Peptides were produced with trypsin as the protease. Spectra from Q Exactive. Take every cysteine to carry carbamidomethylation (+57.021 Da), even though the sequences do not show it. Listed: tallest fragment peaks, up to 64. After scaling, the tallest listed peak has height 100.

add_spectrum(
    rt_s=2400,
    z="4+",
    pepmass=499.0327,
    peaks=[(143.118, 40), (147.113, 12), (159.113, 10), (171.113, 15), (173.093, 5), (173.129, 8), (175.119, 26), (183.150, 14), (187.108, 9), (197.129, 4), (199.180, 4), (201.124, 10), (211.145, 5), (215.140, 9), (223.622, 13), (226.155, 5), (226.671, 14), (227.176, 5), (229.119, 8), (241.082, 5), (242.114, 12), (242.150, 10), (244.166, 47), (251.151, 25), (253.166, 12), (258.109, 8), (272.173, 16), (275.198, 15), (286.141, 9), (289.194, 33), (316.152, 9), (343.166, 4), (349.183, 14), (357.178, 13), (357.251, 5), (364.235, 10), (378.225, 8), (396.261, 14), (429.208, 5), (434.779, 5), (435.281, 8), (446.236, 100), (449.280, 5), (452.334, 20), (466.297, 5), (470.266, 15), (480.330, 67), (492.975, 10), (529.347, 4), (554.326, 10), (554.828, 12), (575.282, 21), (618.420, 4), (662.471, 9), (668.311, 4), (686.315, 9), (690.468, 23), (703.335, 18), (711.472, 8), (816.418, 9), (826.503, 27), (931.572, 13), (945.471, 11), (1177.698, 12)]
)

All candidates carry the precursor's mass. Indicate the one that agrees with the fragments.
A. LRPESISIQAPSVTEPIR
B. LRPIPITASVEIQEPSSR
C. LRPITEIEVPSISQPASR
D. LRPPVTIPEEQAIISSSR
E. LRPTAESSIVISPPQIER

B, i.e. LRPIPITASVEIQEPSSR. Per candidate, the matched b and y ions number 1 for A, 13 for B, 2 for C, 2 for D and 2 for E.

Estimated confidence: firm
Assignments:
159.113 → int SV-CO
173.093 → int TA
175.119 → y1
183.150 → int PI-CO
187.108 → int SV
197.129 → int IT-H2O
201.124 → int VE-CO
211.145 → int PI
215.140 → int IT
223.622 → y4 2+
229.119 → int VE
242.150 → int IQ
253.166 → b2-NH3
258.109 → int QE
289.194 → b5 2+
316.152 → int SVE
343.166 → y6-H2O 2+
349.183 → y3
396.261 → b7 2+
429.208 → y4-NH3
446.236 → y4
452.334 → a4
480.330 → b4
575.282 → y5
662.471 → a6
686.315 → y6-NH3
690.468 → b6
703.335 → y6
816.418 → y7
931.572 → b9-H2O
945.471 → y8
1177.698 → b11